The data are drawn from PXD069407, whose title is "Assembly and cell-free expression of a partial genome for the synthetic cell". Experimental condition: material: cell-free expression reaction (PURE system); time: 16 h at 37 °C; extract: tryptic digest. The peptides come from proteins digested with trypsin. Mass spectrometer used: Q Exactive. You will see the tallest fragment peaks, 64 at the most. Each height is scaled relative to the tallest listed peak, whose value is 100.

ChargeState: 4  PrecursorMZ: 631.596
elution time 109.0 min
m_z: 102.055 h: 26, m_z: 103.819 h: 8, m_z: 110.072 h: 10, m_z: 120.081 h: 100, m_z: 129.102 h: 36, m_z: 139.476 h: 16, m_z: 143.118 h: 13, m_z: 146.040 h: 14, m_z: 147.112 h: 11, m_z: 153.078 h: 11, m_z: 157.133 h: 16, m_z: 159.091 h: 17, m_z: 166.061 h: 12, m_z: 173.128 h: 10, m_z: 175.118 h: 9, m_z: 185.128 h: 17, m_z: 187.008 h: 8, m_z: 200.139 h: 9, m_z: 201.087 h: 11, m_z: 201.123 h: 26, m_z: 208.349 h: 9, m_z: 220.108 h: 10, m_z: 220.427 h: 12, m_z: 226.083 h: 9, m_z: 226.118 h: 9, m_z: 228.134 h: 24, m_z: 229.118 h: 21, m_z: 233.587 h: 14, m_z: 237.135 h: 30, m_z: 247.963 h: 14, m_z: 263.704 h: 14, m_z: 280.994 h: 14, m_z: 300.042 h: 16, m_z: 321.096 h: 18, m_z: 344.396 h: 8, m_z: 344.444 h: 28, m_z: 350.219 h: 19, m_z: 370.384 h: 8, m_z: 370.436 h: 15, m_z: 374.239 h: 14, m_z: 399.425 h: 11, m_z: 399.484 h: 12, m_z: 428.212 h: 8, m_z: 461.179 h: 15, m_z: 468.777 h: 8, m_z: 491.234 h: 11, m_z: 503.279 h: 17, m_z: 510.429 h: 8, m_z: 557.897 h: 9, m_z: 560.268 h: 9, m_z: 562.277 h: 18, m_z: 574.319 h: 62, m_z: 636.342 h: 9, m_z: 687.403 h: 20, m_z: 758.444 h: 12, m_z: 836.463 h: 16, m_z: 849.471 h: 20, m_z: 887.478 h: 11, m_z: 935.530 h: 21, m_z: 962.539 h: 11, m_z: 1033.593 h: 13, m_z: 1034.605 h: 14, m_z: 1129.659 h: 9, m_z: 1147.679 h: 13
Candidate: VHIINLEKTVPMFNEALAELNK
Confidence: strong
PTMs: none
Formula: C114H187N29O33S
Theoretical neutral mass: 2522.3567 Da
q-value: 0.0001
Protein: Small ribosomal subunit protein uS2 (rpsB, P0A7V2)
Location: 38-59
Residues the ladder does not order: V1-H2, I4-V10, P11-N14, L20-N21
Assigned peaks: [(102.055, "imm E"), (110.072, "imm H"), (120.081, "imm F"), (129.102, "y1-H2O"), (147.112, "y1"), (237.135, "b2"), (350.219, "b3"), (374.239, "y3"), (428.212, "internal NEAL"), (503.279, "y4"), (574.319, "y5"), (687.403, "y6"), (758.444, "y7"), (887.478, "y8"), (1129.659, "b10-H2O"), (1147.679, "b10")]